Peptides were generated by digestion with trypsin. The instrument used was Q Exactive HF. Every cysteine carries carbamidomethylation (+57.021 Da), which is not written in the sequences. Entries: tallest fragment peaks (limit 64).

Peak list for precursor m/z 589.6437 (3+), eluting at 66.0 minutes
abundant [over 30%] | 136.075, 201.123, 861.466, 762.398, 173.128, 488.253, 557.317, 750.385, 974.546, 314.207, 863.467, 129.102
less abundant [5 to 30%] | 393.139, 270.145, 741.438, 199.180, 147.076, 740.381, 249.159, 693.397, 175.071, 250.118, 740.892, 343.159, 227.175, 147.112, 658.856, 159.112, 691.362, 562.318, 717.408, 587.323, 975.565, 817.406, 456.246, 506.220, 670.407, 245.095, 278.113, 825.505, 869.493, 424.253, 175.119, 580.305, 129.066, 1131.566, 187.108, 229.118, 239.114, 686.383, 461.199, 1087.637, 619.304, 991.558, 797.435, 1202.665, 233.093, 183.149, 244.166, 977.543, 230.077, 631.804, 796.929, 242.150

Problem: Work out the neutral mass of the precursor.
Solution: 1765.909 Da, obtained as 3 × (m/z − 1.00728).

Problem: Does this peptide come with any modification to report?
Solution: Negative.

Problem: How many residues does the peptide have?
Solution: Residues: 16.

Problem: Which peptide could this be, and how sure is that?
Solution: SSLYNDLLVAESKAEK [almost certain, 99%]

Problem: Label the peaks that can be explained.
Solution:
m/z 129.10: y_1-H2O
m/z 136.08: imm(Y)
m/z 147.08: a_2
m/z 147.11: y_1
m/z 175.07: b_2
m/z 270.15: b_3-H2O
m/z 343.16: internal NDL
m/z 393.14: internal YND
m/z 456.25: internal NDLL
m/z 506.22: internal LYND
m/z 562.32: y_5
m/z 658.86: y_12^2
m/z 691.36: y_6
m/z 740.38: y_13^2
m/z 762.40: y_7
m/z 796.93: y_14^2
m/z 797.44: y_14^2 isotope
m/z 861.47: y_8
m/z 974.55: y_9
m/z 1087.64: y_10
m/z 1202.67: y_11
Probable second peptide in the scan: SIIIYVPM(+15.99)PK [z=2] - b_2 201.12, y_2 244.17, b_3 314.21, y_4 488.25, y_5 587.32, y_6 750.39, y_7 863.47